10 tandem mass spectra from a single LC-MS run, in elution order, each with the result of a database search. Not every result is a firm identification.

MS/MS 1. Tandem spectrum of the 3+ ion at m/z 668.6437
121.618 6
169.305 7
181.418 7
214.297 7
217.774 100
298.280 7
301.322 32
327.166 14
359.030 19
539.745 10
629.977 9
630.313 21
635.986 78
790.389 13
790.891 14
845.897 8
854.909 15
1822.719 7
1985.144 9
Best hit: not identified

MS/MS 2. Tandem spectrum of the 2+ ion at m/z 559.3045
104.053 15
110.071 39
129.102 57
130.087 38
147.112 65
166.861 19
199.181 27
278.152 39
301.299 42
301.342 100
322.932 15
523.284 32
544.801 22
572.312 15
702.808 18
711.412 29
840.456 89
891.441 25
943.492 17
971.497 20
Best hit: unidentified

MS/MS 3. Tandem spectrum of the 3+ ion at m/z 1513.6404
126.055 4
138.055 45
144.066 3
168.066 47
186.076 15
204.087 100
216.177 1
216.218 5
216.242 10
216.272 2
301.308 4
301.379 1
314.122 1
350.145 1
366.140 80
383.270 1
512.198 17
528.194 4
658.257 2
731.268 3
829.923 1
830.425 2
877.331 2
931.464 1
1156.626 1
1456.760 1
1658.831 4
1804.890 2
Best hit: unidentified

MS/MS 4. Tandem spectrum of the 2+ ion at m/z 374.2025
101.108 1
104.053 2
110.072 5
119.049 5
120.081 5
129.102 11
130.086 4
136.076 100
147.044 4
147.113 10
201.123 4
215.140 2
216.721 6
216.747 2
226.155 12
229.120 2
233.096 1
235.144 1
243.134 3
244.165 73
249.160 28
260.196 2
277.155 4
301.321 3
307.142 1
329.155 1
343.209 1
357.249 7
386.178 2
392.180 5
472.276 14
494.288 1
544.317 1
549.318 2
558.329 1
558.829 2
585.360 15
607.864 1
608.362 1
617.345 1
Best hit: unknown

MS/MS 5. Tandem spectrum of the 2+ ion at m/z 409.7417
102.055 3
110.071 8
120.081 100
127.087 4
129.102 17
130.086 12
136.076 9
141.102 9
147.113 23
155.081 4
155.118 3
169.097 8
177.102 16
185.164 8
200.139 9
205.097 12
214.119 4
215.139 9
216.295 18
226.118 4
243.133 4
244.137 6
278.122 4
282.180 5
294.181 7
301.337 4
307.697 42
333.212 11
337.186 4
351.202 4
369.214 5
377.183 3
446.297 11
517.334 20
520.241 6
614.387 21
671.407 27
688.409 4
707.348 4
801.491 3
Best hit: FGPALSVK
Certainty: 0.95
Also possible: none
Share of listed intensity explained: 75%
Assigned peaks: 120.081 (imm F), 307.697 (y6 2+), 671.407 (y7), 147.113 (y1), 614.387 (y6), 517.334 (y5), 129.102 (y1-H2O), 177.102 (a2), 130.086 (y1-NH3), 205.097 (b2), 446.297 (y4), 333.212 (y3), 141.102 (internal PA-CO), 215.139 (y4-NH3 2+), 169.097 (internal PA), 282.180 (internal PAL), 369.214 (internal PALS), 155.081 (internal GP), 226.118 (internal GPA), 127.087 (internal GP-CO)

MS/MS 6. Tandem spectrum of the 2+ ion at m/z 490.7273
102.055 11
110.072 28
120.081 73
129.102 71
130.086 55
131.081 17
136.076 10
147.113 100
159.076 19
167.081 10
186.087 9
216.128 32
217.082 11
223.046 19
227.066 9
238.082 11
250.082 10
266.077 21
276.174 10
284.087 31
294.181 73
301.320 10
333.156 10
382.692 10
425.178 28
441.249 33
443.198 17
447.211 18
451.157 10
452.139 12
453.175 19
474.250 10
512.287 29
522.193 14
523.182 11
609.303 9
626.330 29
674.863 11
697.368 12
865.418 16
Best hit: no confident match

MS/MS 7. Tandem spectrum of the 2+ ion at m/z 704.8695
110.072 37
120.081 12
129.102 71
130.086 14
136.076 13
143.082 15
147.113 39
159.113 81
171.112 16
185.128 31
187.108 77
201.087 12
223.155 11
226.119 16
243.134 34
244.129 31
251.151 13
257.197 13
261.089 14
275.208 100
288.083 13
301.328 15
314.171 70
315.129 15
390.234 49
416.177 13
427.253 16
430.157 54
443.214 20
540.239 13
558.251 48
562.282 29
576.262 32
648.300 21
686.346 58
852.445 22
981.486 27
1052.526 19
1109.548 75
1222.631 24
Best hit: unassigned

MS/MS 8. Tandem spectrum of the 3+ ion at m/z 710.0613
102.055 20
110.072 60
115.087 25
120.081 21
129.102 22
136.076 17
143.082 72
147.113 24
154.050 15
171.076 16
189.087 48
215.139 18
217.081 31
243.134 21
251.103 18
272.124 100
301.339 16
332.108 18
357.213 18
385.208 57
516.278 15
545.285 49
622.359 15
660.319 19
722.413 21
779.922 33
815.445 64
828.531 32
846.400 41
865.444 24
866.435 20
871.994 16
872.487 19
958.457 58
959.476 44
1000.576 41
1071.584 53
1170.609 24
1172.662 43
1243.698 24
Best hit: not identified
Several fragments fit a peptide of similar m/z: AAELIANSLATAGDGLIELRK/3 at m/z 709.40, with 143.082 (b2), 147.113 (y1), 272.124 (b3), 385.208 (b4), 828.531 (y7), 1000.576 (y9), 1172.662 (y11), 1243.698 (y12)

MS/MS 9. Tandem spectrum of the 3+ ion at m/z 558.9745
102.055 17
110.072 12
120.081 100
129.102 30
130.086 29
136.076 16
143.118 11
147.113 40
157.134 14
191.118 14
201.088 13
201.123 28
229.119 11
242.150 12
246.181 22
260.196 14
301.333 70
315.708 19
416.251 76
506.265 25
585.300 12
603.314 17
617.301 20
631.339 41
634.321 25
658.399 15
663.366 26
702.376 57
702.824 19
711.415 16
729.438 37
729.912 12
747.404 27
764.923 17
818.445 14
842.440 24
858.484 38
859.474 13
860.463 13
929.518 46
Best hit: TPIGSFLGSLASQPATK
Certainty: 0.90
Also possible: none
Share of listed intensity explained: 40%
Source protein: Acetyl-CoA acetyltransferase, mitochondrial (Acat1, Q8QZT1)
Species: Mus musculus
Assigned peaks: 120.081 (imm F), 416.251 (y4), 702.376 (y7), 631.339 (y6), 147.113 (y1), 129.102 (y1-H2O), 130.086 (y1-NH3), 842.440 (b9-H2O), 603.314 (b6), 585.300 (b6-H2O)

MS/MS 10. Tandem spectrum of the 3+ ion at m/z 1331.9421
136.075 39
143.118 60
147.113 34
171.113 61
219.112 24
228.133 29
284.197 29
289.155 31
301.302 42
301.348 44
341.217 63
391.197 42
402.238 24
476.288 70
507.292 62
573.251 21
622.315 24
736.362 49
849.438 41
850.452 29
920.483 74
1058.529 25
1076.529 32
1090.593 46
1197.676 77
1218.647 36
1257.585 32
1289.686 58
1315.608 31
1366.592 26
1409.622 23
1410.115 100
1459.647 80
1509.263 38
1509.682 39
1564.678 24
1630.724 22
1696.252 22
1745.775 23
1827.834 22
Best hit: unknown
Several fragments fit a peptide of similar m/z: GILGYTEDQVVSCDFNSNSHSSTFDAGAGIALNDNFVK/3 at m/z 1331.61, with 147.113 (y1), 171.113 (b2), 284.197 (b3), 341.217 (b4), 507.292 (y4), 622.315 (y5), 736.362 (y6), 920.483 (y8), 1076.529 (b10), 1090.593 (y10), 1218.647 (y12), 1289.686 (y13)

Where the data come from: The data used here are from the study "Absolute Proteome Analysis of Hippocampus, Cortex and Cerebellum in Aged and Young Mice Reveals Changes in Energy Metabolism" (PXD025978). The material is from Mus musculus. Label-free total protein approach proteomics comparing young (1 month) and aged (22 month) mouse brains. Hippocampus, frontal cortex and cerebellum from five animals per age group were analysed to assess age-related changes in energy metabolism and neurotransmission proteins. Recorded for this sample: strain: C57BL/10J; extract: SDS lysate, MED FASP LysC and trypsin digest. The enzyme used for digestion was trypsin. Spectra from Q Exactive HF, fragmentation method HCD.